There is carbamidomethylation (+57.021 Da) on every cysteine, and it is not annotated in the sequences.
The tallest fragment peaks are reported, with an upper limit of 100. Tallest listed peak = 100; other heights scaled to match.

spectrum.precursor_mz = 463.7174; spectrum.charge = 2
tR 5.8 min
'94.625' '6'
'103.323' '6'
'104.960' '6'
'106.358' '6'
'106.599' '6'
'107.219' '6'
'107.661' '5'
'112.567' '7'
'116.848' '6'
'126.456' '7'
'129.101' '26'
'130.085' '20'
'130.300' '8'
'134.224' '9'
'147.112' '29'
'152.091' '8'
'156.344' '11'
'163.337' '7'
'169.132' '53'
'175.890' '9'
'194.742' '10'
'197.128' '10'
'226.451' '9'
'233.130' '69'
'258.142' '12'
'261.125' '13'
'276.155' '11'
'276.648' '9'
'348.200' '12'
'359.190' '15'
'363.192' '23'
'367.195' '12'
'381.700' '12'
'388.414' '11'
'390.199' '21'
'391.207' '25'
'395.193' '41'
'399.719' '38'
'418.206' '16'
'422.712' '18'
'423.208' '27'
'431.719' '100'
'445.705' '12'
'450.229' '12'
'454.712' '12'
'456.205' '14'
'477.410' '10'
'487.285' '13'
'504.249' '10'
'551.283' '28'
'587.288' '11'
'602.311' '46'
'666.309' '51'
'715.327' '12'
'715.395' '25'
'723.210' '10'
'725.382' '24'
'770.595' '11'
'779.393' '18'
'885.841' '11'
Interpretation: M[+15.9949]LDKM[+15.9949]EK (almost certain)
Calculated mass: 925.4249 Da
Error: -5.0 ppm
Share of listed intensity explained: 49%
Bond coverage: 6 of 6
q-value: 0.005
Order not shown by the fragments: none
Fragment matches: 129.101 -> y1-18 | 130.085 -> y1-17 | 147.112 -> y1 | 197.128 -> b2-64 | 233.130 -> a2 | 258.142 -> y2-18 | 261.125 -> b2 | 276.155 -> y2 | 359.190 -> y3-64 | 390.199 -> y6(2+) | 431.719 -> precursor-64(2+) | 454.712 -> precursor-18(2+) | 487.285 -> y4-64 | 504.249 -> b4 | 551.283 -> y4 | 602.311 -> y5-64 | 666.309 -> y5 | 715.395 -> y6-64 | 779.393 -> y6

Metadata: Digest: trypsin. Instrument: Orbitrap Fusion Lumos; fragmentation: HCD.